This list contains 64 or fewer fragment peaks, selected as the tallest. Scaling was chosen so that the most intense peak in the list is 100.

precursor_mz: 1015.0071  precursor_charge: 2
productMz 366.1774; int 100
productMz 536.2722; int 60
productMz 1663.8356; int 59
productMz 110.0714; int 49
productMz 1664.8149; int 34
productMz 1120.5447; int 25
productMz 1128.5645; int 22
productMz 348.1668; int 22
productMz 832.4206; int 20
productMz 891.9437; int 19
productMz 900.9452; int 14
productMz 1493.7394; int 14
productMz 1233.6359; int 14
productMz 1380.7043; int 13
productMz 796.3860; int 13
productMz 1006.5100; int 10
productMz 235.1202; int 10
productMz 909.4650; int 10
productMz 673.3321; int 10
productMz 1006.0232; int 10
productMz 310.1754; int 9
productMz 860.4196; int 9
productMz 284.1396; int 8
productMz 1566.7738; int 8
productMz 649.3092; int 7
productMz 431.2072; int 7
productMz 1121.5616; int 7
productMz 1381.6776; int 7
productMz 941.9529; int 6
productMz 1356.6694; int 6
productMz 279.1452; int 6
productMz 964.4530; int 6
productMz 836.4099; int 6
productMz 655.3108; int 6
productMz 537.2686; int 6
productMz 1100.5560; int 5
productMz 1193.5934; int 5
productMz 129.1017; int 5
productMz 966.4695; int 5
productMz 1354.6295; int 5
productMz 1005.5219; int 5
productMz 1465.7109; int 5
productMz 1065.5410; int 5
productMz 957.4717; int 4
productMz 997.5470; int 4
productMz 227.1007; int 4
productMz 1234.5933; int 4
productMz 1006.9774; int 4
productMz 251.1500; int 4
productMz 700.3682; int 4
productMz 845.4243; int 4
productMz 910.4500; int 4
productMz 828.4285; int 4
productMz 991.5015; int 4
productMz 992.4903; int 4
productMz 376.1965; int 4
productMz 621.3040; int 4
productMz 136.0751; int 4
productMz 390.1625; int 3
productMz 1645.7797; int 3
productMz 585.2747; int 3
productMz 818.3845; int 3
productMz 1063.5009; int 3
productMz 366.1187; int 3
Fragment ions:
| m/z | ion |
|---|---|
| 310.1754 | y(2) |
| 536.2722 | y(4) |
| 673.3321 | y(5) |
| 836.4099 | y(6) |
| 964.4530 | y(7) |
| 1063.5009 | y(8) |
| 1120.5447 | y(9) |
| 1233.6359 | y(10) |
| 1380.7043 | y(11) |
| 1566.7738 | y(12) |
| 1663.8356 | y(13) |
| 832.4206 | y(13)++ |
| 900.9452 | y(14)++ |
| 957.4717 | y(15)++ |
| 366.1774 | b(3) |
| 649.3092 | b(5) |
| 796.3860 | b(6) |
| 909.4650 | b(7) |
| 966.4695 | b(8) |
| 1065.5410 | b(9) |
| 1193.5934 | b(10) |
| 1356.6694 | b(11) |
| 1493.7394 | b(12) |
| 860.4196 | b(14)++ |
| 941.9529 | b(15)++ |
| 129.1017 | y(1)-H2O |
| 655.3108 | y(5)-H2O |
| 818.3845 | y(6)-H2O |
| 891.9437 | y(14)-H2O++ |
| 348.1668 | b(3)-H2O |
| 227.1007 | int. PE |
| 235.1202 | int. HP |
| 251.1500 | int. IH |
| 284.1396 | int. PW |
| 431.2072 | int. PWF |
| 110.0714 | imm H |
| 136.0751 | imm Y |
Proposed peptides:
#1 DIHPWFIGVQYHPEYK 0.99
Modified residues: none
Elemental formula: C99H133N23O24
Calculated mass: 2027.9894 Da
Precursor error: +5.1 ppm
Share of listed intensity explained: 76%
Bonds covered: 14 of 15
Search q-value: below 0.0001
Source protein: CTP synthase (pyrG, F0RH17)
Precursor neutral mass: 2028.000 Da

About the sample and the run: Organisms in this study: Cellulophaga lytica and Pseudosulfitobacter pseudonitzschiae. Conditions of this sample: material: cells from agar colonies; medium: RMAR agar (1.2% agar). Digestion: trypsin. The spectra come from Orbitrap Exploris 480, and fragmentation was by HCD.